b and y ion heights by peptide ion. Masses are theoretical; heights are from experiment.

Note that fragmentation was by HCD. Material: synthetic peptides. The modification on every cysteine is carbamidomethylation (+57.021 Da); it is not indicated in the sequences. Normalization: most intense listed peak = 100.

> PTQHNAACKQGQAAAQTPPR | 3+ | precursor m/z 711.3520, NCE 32
175.1190,41 y1;
327.1663,18 b3;
369.2245,61 y3;
464.2252,21 b4;
470.2722,41 y4;
504.7376,20 b9++;
568.7669,18 b10++;
578.2681,15 b5;
597.2776,17 b11++;
598.3307,39 y5;
669.3679,85 y6;
696.8255,14 b13++;
720.3423,21 b7;
740.4050,70 y7;
742.3754,17 y14++;
777.8939,13 y15++;
811.4421,86 y8;
834.9153,50 y16++;
882.4157,19 b17++;
903.4448,100 y17++;
939.5007,14 y9;
996.5221,85 y10;
1008.4680,20 b9;
1124.5807,44 y11

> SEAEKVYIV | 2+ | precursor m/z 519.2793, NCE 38
118.0863,59 y1;
217.0819,100 b2;
231.1703,17 y2;
288.1190,25 b3;
411.2420,4 y7++;
417.1616,25 b4;
545.2566,18 b5;
644.3250,70 b6;
807.3883,41 b7;
821.4767,4 y7

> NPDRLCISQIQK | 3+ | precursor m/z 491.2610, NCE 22
147.1128,24 y1;
212.1030,7 b2;
242.1192,1 b4++;
258.6606,1 y4++;
275.1714,9 y2;
298.6612,5 b5++;
302.1767,15 y5++;
358.7187,13 y6++;
378.6765,17 b6++;
388.2554,14 y3;
435.2185,11 b7++;
438.7340,6 y7++;
478.7346,4 b8++;
483.2310,2 b4;
495.2761,3 y8++;
516.3140,22 y4;
542.7639,7 b9++;
573.3266,11 y9++;
596.3151,3 b5;
599.3058,4 b10++;
603.3461,94 y5;
630.8401,61 y10++;
663.3351,2 b11++;
679.3665,100 y11++;
716.4301,36 y6;
756.3458,7 b6;
869.4298,3 b7;
876.4608,8 y7;
989.5448,2 y8;
1084.5204,2 b9

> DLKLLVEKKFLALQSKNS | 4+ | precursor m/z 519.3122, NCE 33
106.0499,48 y1;
220.0928,18 y2;
229.1183,35 b2;
282.1428,10 y5++;
338.6848,12 y6++;
348.1878,23 y3;
357.2133,19 b3;
435.2198,100 y4;
470.2973,49 b4;
534.3448,9 b9++;
547.3430,9 b14+++;
563.2784,44 y5;
568.3271,8 y10++;
583.3813,65 b5;
607.8790,11 b10++;
616.0435,13 y16+++;
619.0520,7 b16+++;
664.4210,20 b11++;
676.3624,25 y6;
682.4498,21 b6;
699.9396,59 b12++;
756.4816,19 b13++

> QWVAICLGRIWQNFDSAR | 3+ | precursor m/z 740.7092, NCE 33
175.1190,12 y1;
246.1561,1 y2;
315.1452,12 b2;
333.1881,33 y3;
414.2136,8 b3;
448.2150,3 y4;
485.2507,1 b4;
595.2834,3 y5;
646.8284,3 y10++;
675.3391,20 y11++;
709.3264,8 y6;
731.8811,23 y12++;
811.8964,84 y13++;
837.3849,7 y7;
868.4385,50 y14++;
903.9570,100 y15++;
953.4913,89 y16++;
1023.4643,8 y8;
1046.5309,6 y17++;
1136.5483,5 y9

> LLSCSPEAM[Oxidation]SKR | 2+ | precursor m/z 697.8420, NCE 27
175.1190,7 y1;
227.1754,21 b2;
314.2074,7 b3;
390.2459,4 y3;
417.7105,4 y7++;
461.2266,7 y8++;
474.2381,2 b4;
541.2419,13 y9++;
561.2701,6 b5;
584.7579,100 y10++;
608.3185,7 y5;
641.2999,25 y11++;
737.3610,2 y6;
834.4138,49 y7;
921.4459,28 y8;
1081.4764,13 y9;
1168.5085,45 y10

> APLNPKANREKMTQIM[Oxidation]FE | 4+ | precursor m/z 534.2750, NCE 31
148.0604,100 y1;
169.0972,18 b2;
282.1812,5 b3;
295.1288,63 y2;
396.2242,13 b4;
442.1642,7 y3;
484.5978,1 b13+++;
493.2769,1 b5;
527.2839,9 b14+++;
546.3015,3 b10++;
564.9786,20 b15+++;
613.9904,29 b16+++;
621.3719,2 b6;
656.0010,3 y16+++;
688.3519,17 y17+++;
726.3930,4 b13++;
790.4223,13 b14++;
846.9644,7 b15++;
869.9344,7 y14++;
920.4821,8 b16++

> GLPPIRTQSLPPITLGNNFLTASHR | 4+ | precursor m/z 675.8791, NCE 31
171.1128,21 b2;
175.1190,24 y1;
268.1656,9 b3;
286.1510,9 y5++;
312.1779,7 y2;
342.6930,6 y6++;
399.2099,23 y3;
416.2272,7 y7++;
432.2585,2 b8++;
470.2470,33 y4;
473.2487,4 y8++;
475.7745,4 b9++;
530.2701,11 y9++;
532.3166,3 b10++;
546.6301,18 y15+++;
558.7809,10 y10++;
571.2947,100 y5;
615.3229,13 y11++;
665.8467,11 y12++;
684.3787,72 y6;
736.4352,12 b14++;
770.9152,23 y14++;
811.7836,11 y22+++;
819.4415,60 y15++;
831.4471,27 y7;
844.1345,10 y23+++;
945.4901,17 y8;
950.5418,3 b9;
1059.5330,10 y9;
1063.6259,12 b10;
1116.5544,28 y10;
1229.6385,7 y11;
1330.6863,8 y12;
1540.8230,4 y14

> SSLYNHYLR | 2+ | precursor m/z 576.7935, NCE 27
175.0713,24 b2;
175.1190,28 y1;
288.1554,32 b3;
288.2030,19 y2;
294.6663,5 y4++;
351.6877,14 y5++;
433.2194,59 y6++;
451.2664,31 y3;
489.7614,100 y7++;
533.2775,50 y8++;
565.2617,3 b5;
588.3253,51 y4;
702.3682,71 y5;
865.4315,73 y6;
978.5156,22 y7;
1065.5476,1 y8

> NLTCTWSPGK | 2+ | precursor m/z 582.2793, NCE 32
147.1128,11 y1;
204.1343,14 y2;
228.1343,36 b2;
301.1870,100 y3;
329.1819,10 b3;
388.2191,42 y4;
418.1920,4 y7++;
468.7158,4 y8++;
574.2984,15 y5;
675.3461,22 y6;
835.3767,43 y7;
936.4244,90 y8;
1049.5084,2 y9

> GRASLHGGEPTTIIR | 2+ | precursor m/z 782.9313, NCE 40
175.1190,100 y1;
214.1299,23 b2;
285.1670,4 b3;
288.2030,13 y2;
340.1854,7 b7++;
368.6961,9 b8++;
372.1990,9 b4;
401.2871,9 y3;
433.2174,66 b9++;
481.7438,24 b10++;
485.2831,14 b5;
502.3347,6 y4;
532.2676,13 b11++;
540.7935,32 y10++;
582.7914,10 b12++;
597.3355,3 y11++;
622.3420,24 b6;
639.3335,3 b13++;
676.3701,3 y13++;
679.3634,7 b7;
695.8755,2 b14++;
700.4352,71 y6;
736.3849,6 b8;
754.4206,3 y14++;
829.4778,3 y7;
865.4275,58 b9;
886.4993,20 y8;
943.5208,90 y9;
1063.5280,6 b11;
1080.5796,42 y10;
1164.5756,7 b12;
1193.6637,9 y11;
1277.6597,7 b13;
1280.6957,7 y12;
1351.7328,13 y13;
1390.7438,4 b14

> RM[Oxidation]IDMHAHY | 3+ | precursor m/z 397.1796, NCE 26
182.0812,49 y1;
264.1217,29 y4++;
266.6310,9 b4++;
304.1438,7 b2;
319.1401,18 y2;
329.6419,100 y5++;
390.1772,26 y3;
400.6807,16 b6++;
417.2278,6 b3;
436.1993,13 b7++;
504.7288,25 b8++;
527.2361,32 y4;
532.2548,79 b4;
658.2766,8 y5;
663.2953,17 b5;
773.3035,4 y6;
800.3542,4 b6;
871.3913,24 b7